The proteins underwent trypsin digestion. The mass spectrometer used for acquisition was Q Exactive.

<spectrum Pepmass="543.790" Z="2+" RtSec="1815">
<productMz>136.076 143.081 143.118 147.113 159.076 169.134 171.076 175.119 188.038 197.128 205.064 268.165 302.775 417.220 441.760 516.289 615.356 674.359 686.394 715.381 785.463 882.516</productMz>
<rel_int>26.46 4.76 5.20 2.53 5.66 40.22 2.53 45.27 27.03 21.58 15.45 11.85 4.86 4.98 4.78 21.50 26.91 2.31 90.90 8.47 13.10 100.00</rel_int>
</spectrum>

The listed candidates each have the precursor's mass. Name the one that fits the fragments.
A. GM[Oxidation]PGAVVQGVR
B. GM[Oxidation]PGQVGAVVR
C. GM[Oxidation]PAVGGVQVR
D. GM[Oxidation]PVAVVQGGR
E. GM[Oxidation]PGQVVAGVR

Option D. Count of matched b and y ions: 5 for A, 5 for B, 6 for C, 9 for D and 5 for E.

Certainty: very strong
Explained peaks:
175.119  y1
417.220  y4
516.289  y5
615.356  y6
686.394  y7
785.463  y8
882.516  y9
441.760  y9(2+)
205.064  b2
169.134  int. PV-28
197.128  int. PV
268.165  int. PVA